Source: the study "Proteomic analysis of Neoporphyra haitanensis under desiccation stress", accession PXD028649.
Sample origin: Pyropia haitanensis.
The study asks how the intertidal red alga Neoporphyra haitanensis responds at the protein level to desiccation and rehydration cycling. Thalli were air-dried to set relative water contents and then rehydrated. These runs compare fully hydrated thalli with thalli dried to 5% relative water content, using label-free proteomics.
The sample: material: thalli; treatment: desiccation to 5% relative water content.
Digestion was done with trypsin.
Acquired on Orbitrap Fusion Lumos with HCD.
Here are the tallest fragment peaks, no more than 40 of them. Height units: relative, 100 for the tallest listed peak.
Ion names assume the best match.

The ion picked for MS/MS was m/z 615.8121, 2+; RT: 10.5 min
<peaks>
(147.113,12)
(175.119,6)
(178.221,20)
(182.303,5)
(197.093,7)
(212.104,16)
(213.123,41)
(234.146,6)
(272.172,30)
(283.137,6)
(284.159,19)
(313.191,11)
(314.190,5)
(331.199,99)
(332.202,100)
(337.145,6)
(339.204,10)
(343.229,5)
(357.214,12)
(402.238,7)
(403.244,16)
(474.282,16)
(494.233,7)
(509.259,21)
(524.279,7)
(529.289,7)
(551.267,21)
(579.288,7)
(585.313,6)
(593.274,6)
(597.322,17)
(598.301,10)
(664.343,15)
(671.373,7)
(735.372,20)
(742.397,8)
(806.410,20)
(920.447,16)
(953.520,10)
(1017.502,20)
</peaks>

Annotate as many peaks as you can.
y1 +K: 147.113
y4 +M(ox)AE: 494.233
y6 +AV: 664.343
y7 +A: 735.372
y8 +A: 806.410
y9 +N: 920.447
y10 +P: 1017.502
y10++: 509.259
y7-CH4SO: 671.373
b2-NH3: 197.093

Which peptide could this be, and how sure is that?
VNPNAAAVM(ox)AEK
Confidence in the match: secure

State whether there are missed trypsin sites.
None present.

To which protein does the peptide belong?
Uncharacterized protein (I4F81_003535, A0ACC3BTB5, Pyropia yezoensis), residues 62 to 73.

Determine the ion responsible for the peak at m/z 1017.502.
At m/z 1017.502 the ion is y10, which denotes the last 10 residues (PNAAAVMAEK), charge 1+.

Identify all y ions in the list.
y1, y4, y6, y7, y8, y9 and y10.